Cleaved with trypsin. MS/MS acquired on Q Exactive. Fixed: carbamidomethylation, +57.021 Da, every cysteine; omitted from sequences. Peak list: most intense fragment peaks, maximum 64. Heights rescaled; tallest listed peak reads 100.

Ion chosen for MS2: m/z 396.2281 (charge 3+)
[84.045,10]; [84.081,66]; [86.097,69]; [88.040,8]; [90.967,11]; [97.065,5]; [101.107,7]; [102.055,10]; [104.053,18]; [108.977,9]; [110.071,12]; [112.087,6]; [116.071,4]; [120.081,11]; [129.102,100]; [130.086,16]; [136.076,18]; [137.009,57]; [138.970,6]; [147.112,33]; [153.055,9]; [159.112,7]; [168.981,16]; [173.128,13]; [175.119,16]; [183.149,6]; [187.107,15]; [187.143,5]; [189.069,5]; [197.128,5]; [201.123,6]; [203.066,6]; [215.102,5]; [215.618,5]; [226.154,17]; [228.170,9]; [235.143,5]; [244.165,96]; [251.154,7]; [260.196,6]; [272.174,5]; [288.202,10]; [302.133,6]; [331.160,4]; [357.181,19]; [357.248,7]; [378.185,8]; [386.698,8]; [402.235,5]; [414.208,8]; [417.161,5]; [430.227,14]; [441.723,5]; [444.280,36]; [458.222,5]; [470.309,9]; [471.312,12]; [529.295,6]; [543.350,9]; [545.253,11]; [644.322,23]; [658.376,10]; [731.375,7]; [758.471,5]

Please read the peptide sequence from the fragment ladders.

Precursor record: m/z 396.2281 | charge 3+ | neutral mass 1185.662 Da.

Take water plus a proton (19.018) as the start and read the y series from the C-terminus:
y1 147.112: +128.094 = K
y2 244.165: +97.053 = P
y3 357.248: +113.083 = L/I
y4 444.280: +87.032 = S
y5 543.350: +99.070 = V
y6 658.376: +115.026 = D
Remainder from the last y ion to MH+: 528.29 = residues left unassigned

b series, N-terminal residue first, counted from a proton (1.007):
b2 228.170: +227.163 = a gap, perhaps K + V
b4 430.227: +202.057 = a gap, perhaps D + S
b5 529.295: +99.068 = V
b6 644.322: +115.027 = D

The steps fix (227.163 Da)(202.057 Da)VDVSLPK, where a mass stands for residues that they leave open. Leu and Ile weigh the same, so both are written L.

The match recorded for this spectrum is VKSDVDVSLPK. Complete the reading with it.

The gap of 227.163 is VK, calculated 227.163.
The gap of 202.057 is SD, calculated 202.059.
The peptide's calculated mass is 1185.661 Da.

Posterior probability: 99%
Assigned peaks:
84.081	imm K-NH3
86.097	imm L/I
88.040	imm D
101.107	imm K
129.102	y1-H2O
130.086	y1-NH3
147.112	y1
215.618	b4++
226.154	y2-H2O
228.170	b2
244.165	y2
302.133	int SDV
331.160	int KSD
357.248	y3
402.235	a4
417.161	int SDVD
430.227	b4
444.280	y4
529.295	b5
543.350	y5
644.322	b6
658.376	y6